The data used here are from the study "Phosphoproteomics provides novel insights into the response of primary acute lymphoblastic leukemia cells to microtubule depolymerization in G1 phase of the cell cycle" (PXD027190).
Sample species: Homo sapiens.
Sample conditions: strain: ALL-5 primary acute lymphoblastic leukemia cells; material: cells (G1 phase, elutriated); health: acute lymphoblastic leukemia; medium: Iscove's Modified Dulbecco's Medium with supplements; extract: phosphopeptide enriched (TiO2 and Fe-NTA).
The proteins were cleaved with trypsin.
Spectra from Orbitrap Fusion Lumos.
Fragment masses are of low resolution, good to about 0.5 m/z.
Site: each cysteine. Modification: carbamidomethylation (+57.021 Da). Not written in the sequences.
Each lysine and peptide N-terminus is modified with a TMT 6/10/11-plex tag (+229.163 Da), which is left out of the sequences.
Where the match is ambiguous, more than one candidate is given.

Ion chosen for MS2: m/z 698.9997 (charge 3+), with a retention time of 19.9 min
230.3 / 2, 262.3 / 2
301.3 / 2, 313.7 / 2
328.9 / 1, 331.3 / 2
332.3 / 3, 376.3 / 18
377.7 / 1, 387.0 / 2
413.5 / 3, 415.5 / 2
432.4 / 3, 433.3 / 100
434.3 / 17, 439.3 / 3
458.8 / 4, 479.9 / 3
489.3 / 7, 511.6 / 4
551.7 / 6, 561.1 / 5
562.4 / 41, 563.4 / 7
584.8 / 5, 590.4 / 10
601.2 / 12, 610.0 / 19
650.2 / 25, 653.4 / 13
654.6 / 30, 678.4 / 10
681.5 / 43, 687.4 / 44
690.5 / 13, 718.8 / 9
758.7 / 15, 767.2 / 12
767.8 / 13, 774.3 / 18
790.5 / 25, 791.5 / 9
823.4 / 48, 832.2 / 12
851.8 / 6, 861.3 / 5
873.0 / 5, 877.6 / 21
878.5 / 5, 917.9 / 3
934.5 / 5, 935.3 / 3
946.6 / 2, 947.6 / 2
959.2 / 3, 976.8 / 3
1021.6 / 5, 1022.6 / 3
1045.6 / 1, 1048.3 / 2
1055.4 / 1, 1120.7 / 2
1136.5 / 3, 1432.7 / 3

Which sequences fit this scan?
ASTTSLSGSDS[Phospho]ETEGK, 90% / ASTTSLSGSDSET[Phospho]EGK, 5%

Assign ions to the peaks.
301.3 b1, 332.3 y4^2, 376.3 y1, 433.3 y2, 434.3 y2 13C, 458.8 b8-H2O^2, 489.3 b3, 562.4 y3, 563.4 y3 13C, 590.4 b4, 610.0 y9^2, 653.4 y10^2, 718.8 b13-H3PO4^2, 767.2 b13^2, 790.5 b6, 791.5 b6 13C, 832.2 b14^2, 861.3 y6-H3PO4, 877.6 b7, 878.5 b7 13C, 934.5 b8, 935.3 b8 13C, 1021.6 b9, 1022.6 b9 13C, 1136.5 b10, 1432.7 b12

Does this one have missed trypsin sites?
Missed sites: 0.

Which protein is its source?
Cap-specific mRNA (nucleoside-2'-O-)-methyltransferase 1 (CMTR1, Q8N1G2), residues 45 to 60.

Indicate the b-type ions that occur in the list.
b1, b3, b4, b6, b7, b8, b9, b10, b12, b13 and b14.